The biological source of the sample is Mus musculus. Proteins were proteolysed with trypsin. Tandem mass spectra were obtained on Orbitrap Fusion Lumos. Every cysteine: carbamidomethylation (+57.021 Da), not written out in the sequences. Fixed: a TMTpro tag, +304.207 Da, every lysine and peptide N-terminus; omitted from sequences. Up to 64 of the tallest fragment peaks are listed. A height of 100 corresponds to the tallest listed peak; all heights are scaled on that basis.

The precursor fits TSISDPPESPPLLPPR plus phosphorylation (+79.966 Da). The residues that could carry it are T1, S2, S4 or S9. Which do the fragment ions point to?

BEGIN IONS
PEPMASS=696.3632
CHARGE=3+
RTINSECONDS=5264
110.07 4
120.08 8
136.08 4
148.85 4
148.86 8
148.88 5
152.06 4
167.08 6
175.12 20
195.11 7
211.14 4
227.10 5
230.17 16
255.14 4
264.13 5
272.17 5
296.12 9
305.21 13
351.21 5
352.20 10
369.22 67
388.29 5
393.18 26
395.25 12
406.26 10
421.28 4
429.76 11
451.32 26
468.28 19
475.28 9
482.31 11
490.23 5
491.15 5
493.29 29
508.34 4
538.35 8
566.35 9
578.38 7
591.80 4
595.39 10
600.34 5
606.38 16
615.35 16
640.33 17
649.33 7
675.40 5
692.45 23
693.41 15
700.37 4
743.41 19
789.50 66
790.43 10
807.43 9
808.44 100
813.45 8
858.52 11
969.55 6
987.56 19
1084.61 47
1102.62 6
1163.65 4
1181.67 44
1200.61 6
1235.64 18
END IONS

So it is S9: TSISDPPES[Phospho]PPLLPPR. Looking at y11^2 at 640.33, b4 at 693.41 and b5 at 808.44, the match is with S9, not with S4. The fragment evidence, b2 at 493.29, y11^2 at 640.33 and b5 at 808.44, agrees with S9 but not with S2. The ions b2 at 493.29, y11^2 at 640.33 and b5 at 808.44 fit S9 and not T1.

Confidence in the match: 0.99
Ion assignments: y1 = 175.12, PP internal = 195.11, PL internal = 211.14, PE internal = 227.10, y2-17 = 255.14, y2 = 272.17, tag ion = 305.21, y3-18 = 351.21, y3-17 = 352.20, y3 = 369.22, y7^2 = 395.25, b1 = 406.26, PPLL internal = 421.28, y8-98^2 = 429.76, b2-18 = 475.28, y4 = 482.31, PPES[Phospho] internal = 491.15, b2 = 493.29, a3 = 578.38, y10^2 = 591.80, y5 = 595.39, b3 = 606.38, y11^2 = 640.33, b4-18 = 675.40, y6 = 692.45, b4 = 693.41, y7 = 789.50, b5-18 = 790.43, b5 = 808.44, y8-98 = 858.52, y9-98 = 987.56, y10-98 = 1084.61, y11-98 = 1181.67, b9-98 = 1200.61